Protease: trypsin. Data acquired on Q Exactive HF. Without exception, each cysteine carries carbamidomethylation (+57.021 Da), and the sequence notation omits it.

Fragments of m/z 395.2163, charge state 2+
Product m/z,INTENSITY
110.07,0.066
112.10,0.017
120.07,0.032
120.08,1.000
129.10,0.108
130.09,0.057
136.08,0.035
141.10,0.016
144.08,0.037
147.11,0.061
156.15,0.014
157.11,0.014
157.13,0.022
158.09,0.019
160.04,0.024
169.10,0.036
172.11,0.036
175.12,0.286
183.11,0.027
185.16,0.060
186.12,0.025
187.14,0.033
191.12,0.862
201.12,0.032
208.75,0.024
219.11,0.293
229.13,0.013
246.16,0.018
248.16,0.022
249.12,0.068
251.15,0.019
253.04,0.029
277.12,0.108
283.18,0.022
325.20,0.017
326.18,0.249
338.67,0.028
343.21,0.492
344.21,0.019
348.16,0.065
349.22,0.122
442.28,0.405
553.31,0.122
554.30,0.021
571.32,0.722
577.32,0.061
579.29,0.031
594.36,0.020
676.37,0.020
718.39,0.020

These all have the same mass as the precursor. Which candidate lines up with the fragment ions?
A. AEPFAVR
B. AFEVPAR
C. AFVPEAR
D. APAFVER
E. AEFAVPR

B; AFEVPAR. Count the b and y ions that match: 2 for A, 8 for B, 5 for C, 3 for D and 4 for E.

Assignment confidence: confident
Peak labels: {"120.08": "imm(F)", "141.10": "internal-PA-CO", "157.11": "y1-H2O", "158.09": "y1-NH3", "169.10": "internal-PA", "175.12": "y1", "191.12": "a2", "219.11": "b2", "246.16": "y2", "249.12": "internal-FE-CO", "277.12": "internal-FE", "325.20": "y3-H2O", "326.18": "y3-NH3", "343.21": "y3", "348.16": "b3", "442.28": "y4", "553.31": "y5-H2O", "554.30": "y5-NH3", "571.32": "y5", "718.39": "y6"}